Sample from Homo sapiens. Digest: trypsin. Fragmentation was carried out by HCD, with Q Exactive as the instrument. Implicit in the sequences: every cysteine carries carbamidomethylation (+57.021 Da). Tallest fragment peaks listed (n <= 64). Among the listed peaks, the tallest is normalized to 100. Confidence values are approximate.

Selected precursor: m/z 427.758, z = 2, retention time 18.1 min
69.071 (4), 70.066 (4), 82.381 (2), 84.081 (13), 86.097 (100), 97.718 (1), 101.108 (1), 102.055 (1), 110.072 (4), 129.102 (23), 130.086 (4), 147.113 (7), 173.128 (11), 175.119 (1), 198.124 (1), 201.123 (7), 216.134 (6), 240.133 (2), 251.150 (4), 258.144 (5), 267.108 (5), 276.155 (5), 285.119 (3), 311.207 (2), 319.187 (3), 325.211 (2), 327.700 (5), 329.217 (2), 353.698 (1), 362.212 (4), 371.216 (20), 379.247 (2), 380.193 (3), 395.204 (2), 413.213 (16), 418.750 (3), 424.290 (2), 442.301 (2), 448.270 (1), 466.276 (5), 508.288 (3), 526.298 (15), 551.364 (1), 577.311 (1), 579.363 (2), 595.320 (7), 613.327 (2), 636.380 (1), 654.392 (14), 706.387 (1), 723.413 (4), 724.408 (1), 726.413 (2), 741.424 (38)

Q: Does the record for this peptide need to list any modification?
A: No, none.

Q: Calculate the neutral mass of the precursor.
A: Neutral mass: 853.501 Da; formula: (m/z − 1.00728) × 2.

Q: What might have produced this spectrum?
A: ISKIHEK (prob. 99%)

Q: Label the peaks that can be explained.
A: immonium K-17 = 84.081, immonium L/I = 86.097, immonium K = 101.108, immonium E = 102.055, immonium H = 110.072, y1-18 = 129.102, y1-17 = 130.086, y1 = 147.113, a2 = 173.128, int SK-18 = 198.124, b2 = 201.123, int SK = 216.134, int IH = 251.150, y2-18 = 258.144, int HE = 267.108, y2 = 276.155, b3-18 = 311.207, y5-17^2 = 319.187, y5^2 = 327.700, b3 = 329.217, y6-18^2 = 362.212, y6^2 = 371.216, int KIH = 379.247, int IHE = 380.193, y3-18 = 395.204, y3 = 413.213, precursor-18^2 = 418.750, b4-18 = 424.290, b4 = 442.301, int SKIH = 466.276, y4-18 = 508.288, y4 = 526.298, a5 = 551.364, b5 = 579.363, y5-18 = 636.380, y5 = 654.392, y6-18 = 723.413, y6 = 741.424

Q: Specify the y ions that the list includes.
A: y1, y2, y3, y4, y5 and y6.

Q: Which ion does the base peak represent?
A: For m/z 86.097, the assignment is immonium L/I: the immonium ion of leucine or isoleucine.

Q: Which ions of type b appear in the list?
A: b2, b3, b4 and b5.